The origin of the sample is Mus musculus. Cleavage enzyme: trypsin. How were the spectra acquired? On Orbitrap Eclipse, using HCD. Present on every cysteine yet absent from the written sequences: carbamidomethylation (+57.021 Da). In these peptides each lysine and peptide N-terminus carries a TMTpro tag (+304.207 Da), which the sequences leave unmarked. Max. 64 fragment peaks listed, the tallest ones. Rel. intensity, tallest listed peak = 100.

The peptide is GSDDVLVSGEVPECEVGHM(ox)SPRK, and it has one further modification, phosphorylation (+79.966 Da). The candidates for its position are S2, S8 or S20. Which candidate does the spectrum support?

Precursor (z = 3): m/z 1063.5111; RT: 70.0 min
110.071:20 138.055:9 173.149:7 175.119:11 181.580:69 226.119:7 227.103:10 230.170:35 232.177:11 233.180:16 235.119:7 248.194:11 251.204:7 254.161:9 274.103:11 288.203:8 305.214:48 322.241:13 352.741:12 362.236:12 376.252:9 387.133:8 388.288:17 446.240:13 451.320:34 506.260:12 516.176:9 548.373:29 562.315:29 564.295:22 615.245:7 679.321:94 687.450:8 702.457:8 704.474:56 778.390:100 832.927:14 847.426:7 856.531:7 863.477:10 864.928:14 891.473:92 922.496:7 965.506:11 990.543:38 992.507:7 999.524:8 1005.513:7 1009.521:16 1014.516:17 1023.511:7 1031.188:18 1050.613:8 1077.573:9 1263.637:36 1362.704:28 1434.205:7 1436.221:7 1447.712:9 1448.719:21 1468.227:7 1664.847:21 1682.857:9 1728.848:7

With the modification at S20, the peptide reads GSDDVLVSGEVPECEVGHM(ox)S(ph)PRK. The observation of b8 at 1077.573, b10 at 1263.637 and b11 at 1362.704 is consistent with S20 and inconsistent with S8. The signal assigned to b4 at 679.321, b5 at 778.390 and b6 at 891.473 is compatible with S20 and not with S2.

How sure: 0.99
Annotation:
y1 451.320
y3 704.474
y3^2+ 352.741
b1 362.236
b3 564.295
b4 679.321
b5 778.390
b6 891.473
b7 990.543
b8 1077.573
b10 1263.637
b11 1362.704
y3-NH3 687.450
y12-H3PO4 1728.848
y12-H3PO4^2+ 864.928
a6 863.477
PE internal 227.103
PR internal 254.161
SGE internal 274.103
PEC internal 387.133
PECE internal 516.176
PECEV internal 615.245
imm. H 110.071
cleaved tag 305.214